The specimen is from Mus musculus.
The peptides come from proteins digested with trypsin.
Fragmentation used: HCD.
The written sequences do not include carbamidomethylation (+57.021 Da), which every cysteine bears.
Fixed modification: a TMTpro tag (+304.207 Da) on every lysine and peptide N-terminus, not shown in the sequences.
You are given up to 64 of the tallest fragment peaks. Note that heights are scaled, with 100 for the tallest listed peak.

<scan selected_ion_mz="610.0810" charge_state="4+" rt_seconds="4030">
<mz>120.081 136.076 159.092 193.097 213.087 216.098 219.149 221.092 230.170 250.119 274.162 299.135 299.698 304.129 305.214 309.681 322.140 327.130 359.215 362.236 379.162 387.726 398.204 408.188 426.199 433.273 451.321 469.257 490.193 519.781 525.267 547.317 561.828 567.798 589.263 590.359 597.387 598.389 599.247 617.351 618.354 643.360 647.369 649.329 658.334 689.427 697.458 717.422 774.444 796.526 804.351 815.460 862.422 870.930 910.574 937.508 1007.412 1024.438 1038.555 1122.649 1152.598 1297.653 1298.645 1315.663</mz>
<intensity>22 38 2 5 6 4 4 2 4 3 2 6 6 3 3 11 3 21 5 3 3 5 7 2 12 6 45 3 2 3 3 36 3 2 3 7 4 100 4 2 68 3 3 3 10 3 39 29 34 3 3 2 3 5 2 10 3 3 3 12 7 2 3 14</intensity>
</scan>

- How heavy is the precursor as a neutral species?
  Multiplying (m/z − 1.00728) by 4 gives a neutral mass of 2436.295 Da.

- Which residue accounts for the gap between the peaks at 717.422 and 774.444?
  The gap equals 57.022 and corresponds to glycine (G), which has a residue mass of 57.021.

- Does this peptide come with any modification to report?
  No modification to report.

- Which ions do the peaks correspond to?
  451.321: y1 +K | 598.389: y2 +F | 299.698: y2++ | 697.458: y3 +V | 796.526: y4 +V | 910.574: y5 +N | 1122.649: y7 +PD | 561.828: y7++ | 643.360: y8++ +Y | 362.236: b1 +G | 433.273: b2 +A | 547.317: b3 +N | 618.354: b4 +A | 717.422: b5 +V | 774.444: b6 +G | 937.508: b7 +Y | 1038.555: b8 +T | 1152.598: b9 +N | 1315.663: b10 +Y | 1297.653: b10-H2O | 1298.645: b10-NH3 | 590.359: a4 | 689.427: a5 | 193.097: GY-CO internal | 213.087: PD internal | 216.098: TN internal | 221.092: GY internal | 304.129: GYT-H2O internal | 322.140: GYT internal | 327.130: PDN internal | 379.162: YTN internal | 426.199: PDNV internal | 490.193: NYPD internal | 525.267: PDNVV internal | 120.081: F immonium | 136.076: Y immonium | 305.214: cleaved tag

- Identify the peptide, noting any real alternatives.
  1. GANAVGYTNYPDNVVFK (very strong)